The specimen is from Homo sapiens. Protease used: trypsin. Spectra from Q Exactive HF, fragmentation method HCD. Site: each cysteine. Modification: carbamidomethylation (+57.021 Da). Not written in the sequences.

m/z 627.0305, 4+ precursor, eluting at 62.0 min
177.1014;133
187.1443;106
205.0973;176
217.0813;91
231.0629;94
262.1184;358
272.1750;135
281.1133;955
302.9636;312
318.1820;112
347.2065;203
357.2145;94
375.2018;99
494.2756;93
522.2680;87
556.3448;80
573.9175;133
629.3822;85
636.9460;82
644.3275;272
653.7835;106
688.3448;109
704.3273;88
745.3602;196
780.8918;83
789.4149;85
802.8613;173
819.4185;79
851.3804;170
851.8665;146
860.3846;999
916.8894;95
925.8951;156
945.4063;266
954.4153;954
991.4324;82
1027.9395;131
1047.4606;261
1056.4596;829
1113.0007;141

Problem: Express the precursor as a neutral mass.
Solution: By the relation M = (m/z − 1.00728) × 4, M is 2504.093 Da.

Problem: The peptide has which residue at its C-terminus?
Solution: Aspartate, i.e. D.

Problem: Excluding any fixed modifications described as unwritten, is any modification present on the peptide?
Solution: The answer is no.

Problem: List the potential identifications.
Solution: KVEAKKEESEESDDDMGFGLFD
How sure: 0.99

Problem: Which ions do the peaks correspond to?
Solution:
177.10 GF-CO internal
205.10 GF internal
217.08 ES internal
231.06 DD internal
262.12 GFG internal
281.11 y2
318.18 FGL internal
357.21 b3
375.20 GFGL internal
556.34 b5
573.92 b15³⁺
644.33 b11²⁺
745.36 b13²⁺
802.86 b14²⁺
851.38 b15-H2O²⁺
851.87 b15-NH3²⁺
860.38 b15²⁺
916.89 b16-H2O²⁺
925.90 b16²⁺
945.41 b17-H2O²⁺
954.42 b17²⁺
1027.94 b18²⁺
1047.46 b19-H2O²⁺
1056.46 b19²⁺
1113.00 b20²⁺

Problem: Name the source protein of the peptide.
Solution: Large ribosomal subunit protein P1 (RPLP1, P05386), residues 93 to 114.